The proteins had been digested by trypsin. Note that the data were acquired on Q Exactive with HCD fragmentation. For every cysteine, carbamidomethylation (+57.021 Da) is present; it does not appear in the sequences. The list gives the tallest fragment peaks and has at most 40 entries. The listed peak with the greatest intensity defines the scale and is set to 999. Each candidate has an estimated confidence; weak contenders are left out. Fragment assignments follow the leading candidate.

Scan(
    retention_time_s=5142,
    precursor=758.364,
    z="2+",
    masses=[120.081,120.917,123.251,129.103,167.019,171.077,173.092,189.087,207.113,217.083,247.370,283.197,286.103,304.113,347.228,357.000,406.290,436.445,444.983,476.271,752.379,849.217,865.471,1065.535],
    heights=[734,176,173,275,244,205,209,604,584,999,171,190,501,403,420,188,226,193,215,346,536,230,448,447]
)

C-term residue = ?
Lysine (K).

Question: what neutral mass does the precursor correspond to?
(m/z − 1.00728) × 2 = 1514.713 Da.

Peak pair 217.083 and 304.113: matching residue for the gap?
The separation is 87.030, consistent with serine (S) at residue mass 87.032.

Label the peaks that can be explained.
347.228 -> y3 +SLK, 476.271 -> y4 +E, 752.379 -> y6 +FE, 865.471 -> y7 +L, 1065.535 -> y9 +AE, 217.083 -> b2 +SE, 304.113 -> b3 +S, 129.103 -> y1-H2O, 286.103 -> b3-H2O, 189.087 -> a2, 120.081 -> imm(F)

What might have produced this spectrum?
SESFAELFEESLK
ID confidence: almost certain

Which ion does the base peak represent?
m/z 217.083 represents b2, namely the first 2 residues (SE), charge 1+.

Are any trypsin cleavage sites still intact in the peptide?
No missed sites.